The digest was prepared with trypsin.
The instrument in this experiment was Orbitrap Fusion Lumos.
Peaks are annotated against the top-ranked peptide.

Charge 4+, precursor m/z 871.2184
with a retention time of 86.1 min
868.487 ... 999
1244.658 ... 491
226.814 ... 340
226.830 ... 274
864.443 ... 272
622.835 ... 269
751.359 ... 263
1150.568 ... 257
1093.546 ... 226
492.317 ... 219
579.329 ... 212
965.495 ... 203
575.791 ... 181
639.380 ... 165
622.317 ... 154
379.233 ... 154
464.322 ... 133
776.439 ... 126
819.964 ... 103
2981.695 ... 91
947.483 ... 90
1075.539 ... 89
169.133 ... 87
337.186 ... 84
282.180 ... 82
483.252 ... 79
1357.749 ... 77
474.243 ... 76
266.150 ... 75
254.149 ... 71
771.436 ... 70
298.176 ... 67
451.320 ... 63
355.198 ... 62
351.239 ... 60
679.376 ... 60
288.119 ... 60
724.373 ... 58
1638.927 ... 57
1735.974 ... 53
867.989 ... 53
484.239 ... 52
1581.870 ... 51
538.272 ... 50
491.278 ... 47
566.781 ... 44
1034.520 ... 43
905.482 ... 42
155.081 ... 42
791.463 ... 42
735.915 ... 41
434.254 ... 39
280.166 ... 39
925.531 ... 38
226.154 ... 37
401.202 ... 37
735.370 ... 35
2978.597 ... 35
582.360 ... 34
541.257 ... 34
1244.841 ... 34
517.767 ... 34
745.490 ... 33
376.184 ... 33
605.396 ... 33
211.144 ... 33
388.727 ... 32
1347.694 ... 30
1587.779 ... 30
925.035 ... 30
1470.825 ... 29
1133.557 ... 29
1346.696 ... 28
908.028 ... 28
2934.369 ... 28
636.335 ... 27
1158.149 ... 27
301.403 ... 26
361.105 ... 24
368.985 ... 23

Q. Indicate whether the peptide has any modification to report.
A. Reportable modification: yes; a TMTpro tag on the N-terminus and a TMTpro tag on K27.

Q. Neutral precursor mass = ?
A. Computed: 3480.844 Da. Method: (m/z − 1.00728) × 4.

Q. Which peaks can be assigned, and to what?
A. 451.320 [y1] | 582.360 [y2] | 639.380 [y3] | 776.439 [y4] | 388.727 [y4^2+] | 905.482 [y5] | 1034.520 [y6] | 517.767 [y6^2+] | 1244.658 [y8] | 622.835 [y8^2+] | 1357.749 [y9] | 679.376 [y9^2+] | 1470.825 [y10] | 735.915 [y10^2+] | 771.436 [y11^2+] | 1638.927 [y12] | 819.964 [y12^2+] | 1735.974 [y13] | 868.487 [y13^2+] | 579.329 [y13^3+] | 925.035 [y14^2+] | 434.254 [b1] | 491.278 [b2] | 622.317 [b3] | 751.359 [b4] | 864.443 [b5] | 965.495 [b6] | 1093.546 [b7] | 1150.568 [b8] | 1346.696 [b10] | 1158.149 [y19-NH3^2+] | 947.483 [b6-H2O] | 1075.539 [b7-H2O] | 1133.557 [b8-NH3] | 155.081 [internal GP] | 211.144 [internal LP] | 254.149 [internal GPV] | 266.150 [internal PPA] | 280.166 [internal PVT-H2O] | 282.180 [internal PAL] | 288.119 [internal TGE] | 298.176 [internal PVT] | 355.198 [internal GPVT] | 379.233 [internal LPPA] | 401.202 [internal TGEL] | 484.239 [internal PVTGE] | 492.317 [internal PPALL] | 925.531 [y14^2+ isotope] | 1347.694 [b10 isotope]

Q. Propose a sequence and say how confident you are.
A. [TMTpro]-EGMELTQGPVTGELPPALLPIEEHGMK[TMTpro], probability 0.99

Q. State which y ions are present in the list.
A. y1, y2, y3, y4, y5, y6, y8, y9, y10, y11, y12, y13 and y14.

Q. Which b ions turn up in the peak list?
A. b1, b2, b3, b4, b5, b6, b7, b8 and b10.

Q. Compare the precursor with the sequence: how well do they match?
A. Computed m/z 871.2196, giving -1.4 ppm error.

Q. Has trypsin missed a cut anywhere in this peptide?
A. No, none.